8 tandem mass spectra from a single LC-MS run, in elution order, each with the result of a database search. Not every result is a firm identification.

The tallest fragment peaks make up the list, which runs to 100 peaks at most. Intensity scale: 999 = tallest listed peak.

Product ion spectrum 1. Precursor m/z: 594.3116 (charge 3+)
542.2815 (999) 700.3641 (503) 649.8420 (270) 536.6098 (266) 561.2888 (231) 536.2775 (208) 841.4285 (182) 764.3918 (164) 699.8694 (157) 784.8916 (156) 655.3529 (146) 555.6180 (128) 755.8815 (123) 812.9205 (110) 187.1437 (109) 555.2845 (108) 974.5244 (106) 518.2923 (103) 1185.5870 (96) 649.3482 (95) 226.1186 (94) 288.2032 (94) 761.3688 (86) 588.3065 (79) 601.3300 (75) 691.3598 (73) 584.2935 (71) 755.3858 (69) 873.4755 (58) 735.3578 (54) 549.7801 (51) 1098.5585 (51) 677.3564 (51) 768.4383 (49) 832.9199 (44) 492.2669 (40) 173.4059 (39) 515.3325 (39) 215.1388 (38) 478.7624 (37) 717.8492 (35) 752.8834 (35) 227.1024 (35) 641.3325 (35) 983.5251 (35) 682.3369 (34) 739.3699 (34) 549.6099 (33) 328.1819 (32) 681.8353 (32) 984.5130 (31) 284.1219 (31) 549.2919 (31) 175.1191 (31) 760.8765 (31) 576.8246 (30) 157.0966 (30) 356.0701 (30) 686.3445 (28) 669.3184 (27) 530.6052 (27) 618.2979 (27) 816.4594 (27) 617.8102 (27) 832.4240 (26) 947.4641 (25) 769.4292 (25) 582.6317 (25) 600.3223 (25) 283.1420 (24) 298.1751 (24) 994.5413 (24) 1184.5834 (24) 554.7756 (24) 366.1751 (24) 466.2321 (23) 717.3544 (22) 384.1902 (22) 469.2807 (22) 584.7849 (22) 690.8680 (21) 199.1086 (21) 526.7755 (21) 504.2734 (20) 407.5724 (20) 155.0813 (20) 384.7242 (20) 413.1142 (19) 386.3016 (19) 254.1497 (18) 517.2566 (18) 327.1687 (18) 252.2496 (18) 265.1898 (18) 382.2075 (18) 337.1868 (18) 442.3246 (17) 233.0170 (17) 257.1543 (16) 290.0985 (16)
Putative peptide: no confident match
Neutral mass: 1779.913 Da
Part of the spectrum fits: VGPQTISNSQLHTELR, charge 3, m/z 593.98; its peaks: 157.0966 = b2, 175.1191 = y1, 254.1497 = b3, 288.2032 = y2, 382.2075 = b4, 518.2923 = y4, 655.3529 = y5, 768.4383 = y6, 983.5251 = y8

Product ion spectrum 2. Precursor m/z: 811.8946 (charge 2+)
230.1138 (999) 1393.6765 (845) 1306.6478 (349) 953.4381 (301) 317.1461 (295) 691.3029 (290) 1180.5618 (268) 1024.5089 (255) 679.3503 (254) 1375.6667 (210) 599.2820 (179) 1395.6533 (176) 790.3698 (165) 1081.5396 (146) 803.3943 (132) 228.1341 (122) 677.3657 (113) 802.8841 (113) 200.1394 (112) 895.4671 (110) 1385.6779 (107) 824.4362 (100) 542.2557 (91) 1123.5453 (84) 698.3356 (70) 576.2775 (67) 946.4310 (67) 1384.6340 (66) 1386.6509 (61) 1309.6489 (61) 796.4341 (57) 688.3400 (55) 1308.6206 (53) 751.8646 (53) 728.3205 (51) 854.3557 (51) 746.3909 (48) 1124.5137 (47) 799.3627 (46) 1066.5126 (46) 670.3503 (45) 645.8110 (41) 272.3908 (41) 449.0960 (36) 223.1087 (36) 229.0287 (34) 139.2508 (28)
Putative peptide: unknown
Neutral mass: 1621.775 Da

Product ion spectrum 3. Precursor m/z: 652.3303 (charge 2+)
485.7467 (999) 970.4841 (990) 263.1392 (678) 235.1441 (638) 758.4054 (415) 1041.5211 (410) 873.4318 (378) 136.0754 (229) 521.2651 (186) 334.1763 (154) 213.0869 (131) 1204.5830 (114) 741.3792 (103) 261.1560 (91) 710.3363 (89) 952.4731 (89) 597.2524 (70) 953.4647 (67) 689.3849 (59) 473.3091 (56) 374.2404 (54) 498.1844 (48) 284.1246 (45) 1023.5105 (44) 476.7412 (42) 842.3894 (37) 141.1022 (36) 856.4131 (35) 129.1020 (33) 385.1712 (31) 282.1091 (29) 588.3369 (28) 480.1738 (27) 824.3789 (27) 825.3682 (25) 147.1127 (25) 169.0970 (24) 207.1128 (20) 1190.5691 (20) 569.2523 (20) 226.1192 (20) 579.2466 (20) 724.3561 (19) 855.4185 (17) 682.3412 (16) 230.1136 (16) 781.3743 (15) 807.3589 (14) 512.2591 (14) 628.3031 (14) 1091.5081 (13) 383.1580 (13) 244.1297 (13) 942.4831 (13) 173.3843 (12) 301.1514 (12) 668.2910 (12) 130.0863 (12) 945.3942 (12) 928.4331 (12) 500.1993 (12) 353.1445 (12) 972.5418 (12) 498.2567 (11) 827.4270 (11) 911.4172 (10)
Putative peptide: not identified
Neutral mass: 1302.646 Da

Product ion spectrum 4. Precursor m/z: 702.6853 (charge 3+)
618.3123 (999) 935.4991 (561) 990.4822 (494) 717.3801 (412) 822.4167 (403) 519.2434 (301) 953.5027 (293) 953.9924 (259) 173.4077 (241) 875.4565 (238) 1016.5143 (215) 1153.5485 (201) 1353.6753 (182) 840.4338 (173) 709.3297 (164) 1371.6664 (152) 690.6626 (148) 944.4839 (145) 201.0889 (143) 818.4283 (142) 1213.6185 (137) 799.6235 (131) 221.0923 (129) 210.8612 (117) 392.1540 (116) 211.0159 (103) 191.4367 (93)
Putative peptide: no peptide assigned
Neutral mass: 2105.034 Da

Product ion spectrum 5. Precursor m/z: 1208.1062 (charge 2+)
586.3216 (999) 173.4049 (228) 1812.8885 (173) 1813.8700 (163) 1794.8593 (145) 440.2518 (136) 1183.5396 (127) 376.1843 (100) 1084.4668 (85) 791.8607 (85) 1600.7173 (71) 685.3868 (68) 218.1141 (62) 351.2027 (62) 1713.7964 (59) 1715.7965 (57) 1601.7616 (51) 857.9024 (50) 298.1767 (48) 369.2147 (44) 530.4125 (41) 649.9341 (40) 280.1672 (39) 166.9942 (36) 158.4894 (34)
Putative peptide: no reliable match
Neutral mass: 2414.198 Da

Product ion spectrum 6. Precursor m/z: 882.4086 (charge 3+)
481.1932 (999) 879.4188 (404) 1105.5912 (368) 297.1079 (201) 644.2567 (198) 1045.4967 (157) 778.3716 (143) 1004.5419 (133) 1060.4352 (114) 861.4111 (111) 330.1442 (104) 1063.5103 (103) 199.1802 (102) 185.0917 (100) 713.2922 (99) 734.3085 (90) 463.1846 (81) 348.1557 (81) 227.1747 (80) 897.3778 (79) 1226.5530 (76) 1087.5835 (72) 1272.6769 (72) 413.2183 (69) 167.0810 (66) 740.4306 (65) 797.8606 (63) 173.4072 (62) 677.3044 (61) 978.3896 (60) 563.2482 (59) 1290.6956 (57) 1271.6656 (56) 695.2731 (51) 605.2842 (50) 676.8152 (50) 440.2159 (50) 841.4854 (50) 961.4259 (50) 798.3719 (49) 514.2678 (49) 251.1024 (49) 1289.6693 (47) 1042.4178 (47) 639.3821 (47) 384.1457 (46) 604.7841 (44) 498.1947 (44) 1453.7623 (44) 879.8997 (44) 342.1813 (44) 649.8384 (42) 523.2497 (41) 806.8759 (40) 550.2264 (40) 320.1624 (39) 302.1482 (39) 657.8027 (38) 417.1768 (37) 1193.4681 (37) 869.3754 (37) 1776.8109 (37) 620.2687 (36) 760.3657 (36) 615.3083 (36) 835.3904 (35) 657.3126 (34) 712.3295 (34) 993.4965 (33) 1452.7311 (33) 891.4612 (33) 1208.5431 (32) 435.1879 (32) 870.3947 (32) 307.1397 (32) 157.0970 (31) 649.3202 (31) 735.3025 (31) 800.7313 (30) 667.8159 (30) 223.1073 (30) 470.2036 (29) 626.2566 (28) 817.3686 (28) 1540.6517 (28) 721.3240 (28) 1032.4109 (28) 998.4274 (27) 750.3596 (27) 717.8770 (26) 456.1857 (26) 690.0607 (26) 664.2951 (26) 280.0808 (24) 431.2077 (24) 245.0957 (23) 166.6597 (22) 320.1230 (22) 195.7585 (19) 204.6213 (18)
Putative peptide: no reliable match
Neutral mass: 2644.204 Da

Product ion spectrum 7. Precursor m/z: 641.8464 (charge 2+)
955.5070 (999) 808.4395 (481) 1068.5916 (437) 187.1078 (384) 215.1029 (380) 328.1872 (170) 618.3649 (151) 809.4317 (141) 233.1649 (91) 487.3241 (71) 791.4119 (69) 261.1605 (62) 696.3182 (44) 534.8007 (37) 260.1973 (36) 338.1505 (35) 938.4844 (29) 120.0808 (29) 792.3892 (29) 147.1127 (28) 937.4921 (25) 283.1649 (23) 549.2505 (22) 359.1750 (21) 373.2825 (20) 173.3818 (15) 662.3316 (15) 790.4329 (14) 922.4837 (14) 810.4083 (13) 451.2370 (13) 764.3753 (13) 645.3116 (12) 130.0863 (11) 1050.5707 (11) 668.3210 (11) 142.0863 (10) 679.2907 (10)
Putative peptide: unidentified
Neutral mass: 1281.678 Da

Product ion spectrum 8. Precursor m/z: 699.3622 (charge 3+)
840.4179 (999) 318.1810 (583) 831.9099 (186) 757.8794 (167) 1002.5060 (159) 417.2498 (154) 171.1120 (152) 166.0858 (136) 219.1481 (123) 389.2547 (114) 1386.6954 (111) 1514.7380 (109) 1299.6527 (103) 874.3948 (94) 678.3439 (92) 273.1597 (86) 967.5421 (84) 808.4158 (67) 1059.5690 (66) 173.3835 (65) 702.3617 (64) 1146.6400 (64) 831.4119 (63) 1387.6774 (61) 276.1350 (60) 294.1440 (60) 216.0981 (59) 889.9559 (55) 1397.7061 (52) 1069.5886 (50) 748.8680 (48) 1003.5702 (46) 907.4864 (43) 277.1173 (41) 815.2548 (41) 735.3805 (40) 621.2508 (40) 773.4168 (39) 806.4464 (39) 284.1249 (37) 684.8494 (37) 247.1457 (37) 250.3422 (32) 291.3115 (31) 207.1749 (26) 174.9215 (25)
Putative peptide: no confident match
Neutral mass: 2095.065 Da

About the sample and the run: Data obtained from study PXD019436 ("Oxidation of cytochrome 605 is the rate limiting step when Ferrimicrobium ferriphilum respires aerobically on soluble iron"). The sample was sourced from Ferrimicrobium acidiphilum DSM 19497. The study asks which respiratory proteins let the acidophilic actinobacterium Ferrimicrobium acidiphilum oxidise extracellular ferrous iron, combining in situ absorbance kinetics on intact cells with genomic and proteomic analysis. For the proteome, a single cell pellet was digested and fractionated offline into 12 fractions, each analysed by LC-MS/MS. Conditions of this sample: strain: DSM 19497; material: cells. enzyme=trypsin. Instrument: Orbitrap Fusion (fragmentation by HCD).